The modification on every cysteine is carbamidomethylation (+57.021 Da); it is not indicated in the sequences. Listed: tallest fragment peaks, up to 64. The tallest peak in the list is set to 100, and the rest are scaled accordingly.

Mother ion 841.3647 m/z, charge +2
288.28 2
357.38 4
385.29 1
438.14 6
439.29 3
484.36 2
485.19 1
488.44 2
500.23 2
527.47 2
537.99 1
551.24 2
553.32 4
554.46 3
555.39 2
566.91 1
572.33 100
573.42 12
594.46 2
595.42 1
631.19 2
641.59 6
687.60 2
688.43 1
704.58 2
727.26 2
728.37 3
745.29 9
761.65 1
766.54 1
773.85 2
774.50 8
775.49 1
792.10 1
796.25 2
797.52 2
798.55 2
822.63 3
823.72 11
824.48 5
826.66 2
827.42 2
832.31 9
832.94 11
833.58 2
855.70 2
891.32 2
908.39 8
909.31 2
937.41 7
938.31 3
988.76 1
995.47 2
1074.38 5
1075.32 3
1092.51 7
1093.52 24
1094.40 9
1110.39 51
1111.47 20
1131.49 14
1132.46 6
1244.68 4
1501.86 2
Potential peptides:
  CNYLGHYSDPMYR(+6), probability 0.99
Molecular formula: C67[13C]6H102N20O22S2
Share of listed intensity explained: 76%
Source protein: Thrombospondin-1 (Thbs1, P35441)
Species: Mus musculus
Measured neutral mass: 1680.715 Da
Order not fixed by the main ion series: C1-Y3, P10-R13
Fragment ions: 438.14 is b3, 551.24 is b4, 572.33 is y4, 573.42 is y4 isotope, 727.26 is b6-H2O, 728.37 is b6-NH3, 745.29 is b6, 774.50 is y6, 775.49 is y6 isotope, 832.31 is precursor-H2O++, 891.32 is b7-NH3, 908.39 is b7, 909.31 is b7 isotope, 937.41 is y7, 938.31 is y7 isotope, 995.47 is b8, 1074.38 is y8, 1075.32 is y8 isotope, 1092.51 is b9-H2O, 1093.52 is b9-NH3, 1094.40 is b9-NH3 isotope, 1110.39 is b9, 1111.47 is b9 isotope, 1131.49 is y9, 1132.46 is y9 isotope, 1244.68 is y10

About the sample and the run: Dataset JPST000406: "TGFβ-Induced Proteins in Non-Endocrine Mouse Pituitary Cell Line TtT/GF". Sample from Mus musculus. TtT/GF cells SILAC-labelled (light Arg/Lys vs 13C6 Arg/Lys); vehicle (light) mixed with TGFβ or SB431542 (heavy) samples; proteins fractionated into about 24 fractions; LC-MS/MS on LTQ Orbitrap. Conditions of this sample: strain: TtT/GF; material: cultured cells; silac mix: vehicle (light) and TGFβ (heavy); fraction: fraction 13. Digest: trypsin. MS instrument: LTQ Orbitrap. Fragment masses are of low resolution, good to about 0.5 m/z.